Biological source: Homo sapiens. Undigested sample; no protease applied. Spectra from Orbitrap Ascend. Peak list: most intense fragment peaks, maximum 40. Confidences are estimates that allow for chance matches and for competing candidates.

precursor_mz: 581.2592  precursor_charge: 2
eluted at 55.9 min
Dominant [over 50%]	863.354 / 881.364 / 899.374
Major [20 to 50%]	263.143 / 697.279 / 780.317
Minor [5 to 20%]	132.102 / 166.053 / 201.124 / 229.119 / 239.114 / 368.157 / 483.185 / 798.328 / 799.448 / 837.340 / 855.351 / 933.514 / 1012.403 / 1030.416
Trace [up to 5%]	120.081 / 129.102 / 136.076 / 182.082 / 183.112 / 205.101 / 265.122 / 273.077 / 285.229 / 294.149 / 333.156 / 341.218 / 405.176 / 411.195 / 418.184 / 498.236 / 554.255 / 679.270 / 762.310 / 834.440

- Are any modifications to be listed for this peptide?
  None to report.

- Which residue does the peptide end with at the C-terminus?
  Leucine or isoleucine, written L/I.

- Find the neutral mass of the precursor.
  It is 1160.504 Da, since (m/z − 1.00728) × 2 gives that value.

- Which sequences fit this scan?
  THEDVDTTML
Assignment confidence: 99%

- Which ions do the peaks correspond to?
  132.102 y1; 239.114 b2; 263.143 y2; 368.157 b3; 483.185 b4; 679.270 b6-H2O; 697.279 b6; 780.317 b7-H2O; 798.328 b7; 881.364 b8-H2O; 899.374 b8; 1012.403 b9-H2O; 1030.416 b9

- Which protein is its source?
  Sestrin-3 (SESN3, P58005), residues 392 to 401.